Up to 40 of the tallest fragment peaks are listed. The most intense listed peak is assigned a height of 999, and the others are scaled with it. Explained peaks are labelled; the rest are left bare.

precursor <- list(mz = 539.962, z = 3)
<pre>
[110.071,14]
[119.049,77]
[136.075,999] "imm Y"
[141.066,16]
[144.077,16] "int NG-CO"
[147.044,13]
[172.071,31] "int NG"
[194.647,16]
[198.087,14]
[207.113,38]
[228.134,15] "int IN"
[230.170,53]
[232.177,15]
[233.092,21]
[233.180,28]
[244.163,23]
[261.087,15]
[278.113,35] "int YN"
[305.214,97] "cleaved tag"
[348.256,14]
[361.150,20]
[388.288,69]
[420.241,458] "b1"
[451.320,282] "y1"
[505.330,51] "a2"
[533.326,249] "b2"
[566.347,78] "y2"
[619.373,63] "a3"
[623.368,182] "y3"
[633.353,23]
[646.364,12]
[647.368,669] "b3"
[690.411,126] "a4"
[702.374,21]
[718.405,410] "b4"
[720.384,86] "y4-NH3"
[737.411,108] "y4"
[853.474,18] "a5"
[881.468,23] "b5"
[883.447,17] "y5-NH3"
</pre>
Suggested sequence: [+304.2071]-DINAYNGDK[+304.2071] [secure, 99%]
PTMs: a TMTpro tag on the N-terminus and a TMTpro tag on K9 | Molecular formula: C58[13C]14H114N14[15N]4O23 | Intensity explained: 89% | Bonds covered: 8 of 8 | Source protein: Peroxiredoxin-6 (PRDX6, A0A9F2N7J1) | Protein positions: 84-92 | Neutral mass: 1616.864 Da

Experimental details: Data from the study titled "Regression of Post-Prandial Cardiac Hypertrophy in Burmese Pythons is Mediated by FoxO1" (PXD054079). Sample organism: Python bivittatus. The sample: material: heart ventricle tissue; mixed: pooled feeding timepoints (TMT multiplex). Proteins were subjected to digestion with trypsin. The measurements were made on Q Exactive HF-X. Note that fragments of known charge are reported as if singly charged.